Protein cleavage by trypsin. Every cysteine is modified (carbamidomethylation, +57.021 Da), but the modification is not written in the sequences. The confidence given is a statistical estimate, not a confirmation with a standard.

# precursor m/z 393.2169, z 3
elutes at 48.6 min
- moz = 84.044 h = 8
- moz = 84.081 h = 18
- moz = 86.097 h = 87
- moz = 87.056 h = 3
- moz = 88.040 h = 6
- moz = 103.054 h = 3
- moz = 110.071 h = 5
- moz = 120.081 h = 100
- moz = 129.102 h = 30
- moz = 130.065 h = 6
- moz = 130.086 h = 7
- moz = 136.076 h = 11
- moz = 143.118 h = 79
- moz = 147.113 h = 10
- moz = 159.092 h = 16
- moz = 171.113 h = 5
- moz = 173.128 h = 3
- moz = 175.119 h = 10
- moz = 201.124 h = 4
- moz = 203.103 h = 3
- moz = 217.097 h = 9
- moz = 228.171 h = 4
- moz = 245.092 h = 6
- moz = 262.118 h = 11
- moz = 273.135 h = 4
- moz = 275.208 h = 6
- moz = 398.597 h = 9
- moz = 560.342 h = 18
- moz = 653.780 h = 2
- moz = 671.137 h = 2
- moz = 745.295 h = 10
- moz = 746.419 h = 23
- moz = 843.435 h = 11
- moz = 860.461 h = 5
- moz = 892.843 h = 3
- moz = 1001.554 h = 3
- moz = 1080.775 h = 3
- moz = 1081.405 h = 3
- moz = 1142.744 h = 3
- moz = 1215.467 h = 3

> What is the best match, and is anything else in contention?
1. GLFNWGEVKK [0.99]

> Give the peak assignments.
84.044: imm. E-H2O, 84.081: imm. K-NH3, 86.097: imm. L/I, 87.056: imm. N, 120.081: imm. F, 129.102: y1-H2O+, 130.086: y1-NH3+, 143.118: a2+, 147.113: y1+, 159.092: imm. W, 171.113: b2+, 228.171: internal-VK, 262.118: internal-FN, 275.208: y2+, 560.342: y5+, 746.419: y6+, 843.435: y7-NH3+, 860.461: y7+

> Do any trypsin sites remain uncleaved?
The sequence shows 1: after K9.

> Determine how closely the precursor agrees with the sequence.
With a calculated m/z of 393.2170, the error comes to -0.2 ppm.

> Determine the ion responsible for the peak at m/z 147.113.
m/z 147.113 is identified as y1+, representing the last residue (K), charge 1+.